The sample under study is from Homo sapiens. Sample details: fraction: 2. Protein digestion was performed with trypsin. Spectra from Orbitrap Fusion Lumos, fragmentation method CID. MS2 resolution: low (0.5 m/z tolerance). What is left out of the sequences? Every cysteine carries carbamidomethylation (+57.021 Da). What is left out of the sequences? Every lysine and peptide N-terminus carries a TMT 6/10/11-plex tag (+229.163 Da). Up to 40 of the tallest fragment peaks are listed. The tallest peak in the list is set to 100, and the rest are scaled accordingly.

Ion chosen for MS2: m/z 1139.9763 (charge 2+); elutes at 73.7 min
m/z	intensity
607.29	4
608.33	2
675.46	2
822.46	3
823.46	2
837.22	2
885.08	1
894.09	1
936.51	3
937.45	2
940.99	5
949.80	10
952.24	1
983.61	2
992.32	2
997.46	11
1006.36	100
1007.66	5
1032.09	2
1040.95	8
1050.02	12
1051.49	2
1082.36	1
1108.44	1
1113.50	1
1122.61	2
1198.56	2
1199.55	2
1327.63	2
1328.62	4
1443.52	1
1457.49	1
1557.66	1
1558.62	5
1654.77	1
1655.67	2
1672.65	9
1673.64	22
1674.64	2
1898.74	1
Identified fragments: 607.29 -> y5 | 822.46 -> b5 | 936.51 -> b6 | 937.45 -> b6 isotope | 1051.49 -> b7 | 1198.56 -> b8 | 1199.55 -> b8 isotope | 1327.63 -> b9 | 1557.66 -> b11 | 1655.67 -> b12-NH3 | 1672.65 -> b12
Candidate peptides:
* TQTDFNDM[Oxidation]EDDDPQISY, 90%
Formula: C92[13C]4H140N21[15N]O40S; Theoretical neutral mass: 2277.9422 Da; Mass error: -1.8 ppm; Explained intensity: 13%; Bond coverage: 7 of 16; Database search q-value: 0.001; Organism: Homo sapiens; Observed mass: 2277.938 Da; Stretches of unproven order: T1-F5, P13-Y17